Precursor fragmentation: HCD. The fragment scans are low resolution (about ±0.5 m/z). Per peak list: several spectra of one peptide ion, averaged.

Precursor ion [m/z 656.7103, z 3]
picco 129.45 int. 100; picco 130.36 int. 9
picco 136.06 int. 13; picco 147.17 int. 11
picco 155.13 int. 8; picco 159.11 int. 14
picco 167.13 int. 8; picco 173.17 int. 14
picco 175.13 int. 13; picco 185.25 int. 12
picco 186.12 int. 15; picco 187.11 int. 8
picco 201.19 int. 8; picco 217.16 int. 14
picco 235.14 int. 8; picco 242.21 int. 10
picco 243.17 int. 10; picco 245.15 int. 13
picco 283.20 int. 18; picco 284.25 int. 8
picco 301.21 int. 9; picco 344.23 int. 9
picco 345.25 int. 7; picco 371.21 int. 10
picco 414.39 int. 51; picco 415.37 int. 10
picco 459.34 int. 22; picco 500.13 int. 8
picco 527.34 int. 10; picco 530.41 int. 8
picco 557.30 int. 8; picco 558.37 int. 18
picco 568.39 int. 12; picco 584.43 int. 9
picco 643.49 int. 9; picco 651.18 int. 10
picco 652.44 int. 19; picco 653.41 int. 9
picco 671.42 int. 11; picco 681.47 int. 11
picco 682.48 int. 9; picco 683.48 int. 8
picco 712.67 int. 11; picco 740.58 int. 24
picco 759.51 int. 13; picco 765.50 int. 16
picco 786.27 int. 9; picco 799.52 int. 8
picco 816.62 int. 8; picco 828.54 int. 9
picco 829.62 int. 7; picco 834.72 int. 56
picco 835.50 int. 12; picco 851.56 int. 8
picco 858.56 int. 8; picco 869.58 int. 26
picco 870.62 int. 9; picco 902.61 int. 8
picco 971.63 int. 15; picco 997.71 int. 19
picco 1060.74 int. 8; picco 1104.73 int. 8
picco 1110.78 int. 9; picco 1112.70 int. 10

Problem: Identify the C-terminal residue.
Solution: Lysine (K).

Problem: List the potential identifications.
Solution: DGKPFVDVLKEGGVLPGIK
Estimated probability: 99%
Other candidates: none found

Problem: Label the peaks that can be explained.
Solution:
147.17  y1
414.39  y4
740.58  y8
869.58  y9
997.71  y10
1110.78  y11
786.27  y15++
834.72  y16++
173.17  b2
301.21  b3
759.51  b7
858.56  b8
971.63  b9
643.49  b12++
851.56  y9-H2O
155.13  b2-H2O
283.20  b3-H2O
902.61  b18-H2O++
527.34  b5-H2O or y5
712.67  y14++ or b14-H2O++
415.37  y4 isotope
870.62  y9 isotope